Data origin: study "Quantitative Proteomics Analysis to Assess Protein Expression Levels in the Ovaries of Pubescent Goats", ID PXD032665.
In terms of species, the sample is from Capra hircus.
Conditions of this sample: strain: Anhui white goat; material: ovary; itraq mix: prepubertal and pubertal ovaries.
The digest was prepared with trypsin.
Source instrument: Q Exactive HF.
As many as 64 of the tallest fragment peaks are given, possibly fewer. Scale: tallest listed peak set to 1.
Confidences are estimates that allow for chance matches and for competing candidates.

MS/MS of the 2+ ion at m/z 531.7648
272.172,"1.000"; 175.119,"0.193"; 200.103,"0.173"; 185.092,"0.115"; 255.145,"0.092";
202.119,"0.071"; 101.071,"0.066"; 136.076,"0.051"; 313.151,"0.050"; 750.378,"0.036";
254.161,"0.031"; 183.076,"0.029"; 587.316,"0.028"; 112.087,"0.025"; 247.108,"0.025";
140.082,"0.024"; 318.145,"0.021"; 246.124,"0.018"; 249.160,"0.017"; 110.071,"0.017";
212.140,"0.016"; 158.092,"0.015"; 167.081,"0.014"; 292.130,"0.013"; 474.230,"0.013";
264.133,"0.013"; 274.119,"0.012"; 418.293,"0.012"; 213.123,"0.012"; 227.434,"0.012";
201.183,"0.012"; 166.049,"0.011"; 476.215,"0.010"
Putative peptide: [Acetyl]-AAQYLSDPR
Assignment confidence: high, 99%
Modifications: acetylation on the N-terminus
Formula: C46H71N13O16
Precursor mass error: +0.8 ppm
Bond coverage: 6 of 8
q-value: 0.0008
Matched peaks: 101.071 = Imm-Q, 112.087 = Imm-R-NH3, 136.076 = Imm-Y, 158.092 = y1-NH3, 167.081 = b2-H2O, 175.119 = y1, 185.092 = b2, 200.103 = AQ internal, 254.161 = y2-H2O, 255.145 = y2-NH3, 264.133 = QY-CO internal, 272.172 = y2, 292.130 = QY internal, 313.151 = b3, 474.230 = y4, 476.215 = b4, 587.316 = y5, 750.378 = y6